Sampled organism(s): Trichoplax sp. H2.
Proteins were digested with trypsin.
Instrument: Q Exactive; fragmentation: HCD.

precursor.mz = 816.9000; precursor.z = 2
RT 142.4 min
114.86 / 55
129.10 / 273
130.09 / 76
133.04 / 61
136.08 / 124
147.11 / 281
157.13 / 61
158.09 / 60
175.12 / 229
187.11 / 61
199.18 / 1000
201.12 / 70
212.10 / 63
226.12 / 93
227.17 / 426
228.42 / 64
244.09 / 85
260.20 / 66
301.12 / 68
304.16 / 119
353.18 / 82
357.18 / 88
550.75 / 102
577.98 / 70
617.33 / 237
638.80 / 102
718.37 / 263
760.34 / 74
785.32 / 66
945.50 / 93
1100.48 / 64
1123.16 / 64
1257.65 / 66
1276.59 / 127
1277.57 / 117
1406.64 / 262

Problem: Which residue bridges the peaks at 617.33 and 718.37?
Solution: With a residue mass of 101.05, threonine (T) matches the gap of 101.04.

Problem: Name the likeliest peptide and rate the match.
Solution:
- LIEDGC[Carbamidomethyl]NLTDQNIK 99%

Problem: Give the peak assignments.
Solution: y1 at 147.11, y2 at 260.20, y5 at 617.33, y6 at 718.37, y8 at 945.50, y11 at 1277.57, y12 at 1406.64, y13²⁺ at 760.34, b2 at 227.17, y1-H2O at 129.10, y1-NH3 at 130.09, b7-NH3 at 785.32, a2 at 199.18, int DQ at 244.09, immonium C(cam) at 133.04

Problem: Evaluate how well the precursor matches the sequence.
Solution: The expected m/z is 816.8985, making the error +1.8 ppm.